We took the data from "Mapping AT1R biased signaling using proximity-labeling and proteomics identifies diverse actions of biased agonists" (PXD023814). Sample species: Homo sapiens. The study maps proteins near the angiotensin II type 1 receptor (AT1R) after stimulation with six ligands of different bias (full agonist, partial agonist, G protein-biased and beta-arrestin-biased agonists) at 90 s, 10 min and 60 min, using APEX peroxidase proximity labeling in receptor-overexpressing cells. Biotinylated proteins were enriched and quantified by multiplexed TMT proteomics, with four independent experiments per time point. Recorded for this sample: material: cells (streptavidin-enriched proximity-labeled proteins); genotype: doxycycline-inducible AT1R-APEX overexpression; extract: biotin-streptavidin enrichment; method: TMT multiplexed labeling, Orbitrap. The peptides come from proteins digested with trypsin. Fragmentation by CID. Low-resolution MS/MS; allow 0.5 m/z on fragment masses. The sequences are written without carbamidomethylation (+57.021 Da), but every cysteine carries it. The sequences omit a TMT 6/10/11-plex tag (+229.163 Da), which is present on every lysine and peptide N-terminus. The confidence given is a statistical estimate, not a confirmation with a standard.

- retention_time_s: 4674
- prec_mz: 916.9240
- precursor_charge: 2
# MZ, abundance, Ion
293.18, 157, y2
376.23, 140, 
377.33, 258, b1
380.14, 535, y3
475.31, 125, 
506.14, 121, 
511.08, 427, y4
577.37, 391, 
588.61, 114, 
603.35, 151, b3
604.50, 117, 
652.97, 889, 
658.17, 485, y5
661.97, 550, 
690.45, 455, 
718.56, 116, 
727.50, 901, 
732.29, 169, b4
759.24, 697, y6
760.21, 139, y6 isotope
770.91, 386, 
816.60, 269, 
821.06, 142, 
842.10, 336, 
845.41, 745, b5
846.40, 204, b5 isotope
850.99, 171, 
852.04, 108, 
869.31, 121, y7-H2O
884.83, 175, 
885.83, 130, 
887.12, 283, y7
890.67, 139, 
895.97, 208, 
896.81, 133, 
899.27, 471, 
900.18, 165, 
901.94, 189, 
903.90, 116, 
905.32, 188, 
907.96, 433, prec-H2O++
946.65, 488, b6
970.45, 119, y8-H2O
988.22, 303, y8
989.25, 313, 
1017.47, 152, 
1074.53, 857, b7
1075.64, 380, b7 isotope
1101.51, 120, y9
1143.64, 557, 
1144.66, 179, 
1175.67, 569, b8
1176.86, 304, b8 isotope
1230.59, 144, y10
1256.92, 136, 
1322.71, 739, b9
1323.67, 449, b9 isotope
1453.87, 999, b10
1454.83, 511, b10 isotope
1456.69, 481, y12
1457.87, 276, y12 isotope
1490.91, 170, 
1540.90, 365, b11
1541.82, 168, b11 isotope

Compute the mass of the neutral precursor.
With 1.00728 as the proton mass, (m/z − 1.00728) × 2 = 1831.833 Da.

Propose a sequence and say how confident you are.
  FPEELTQTFMSCN 0.99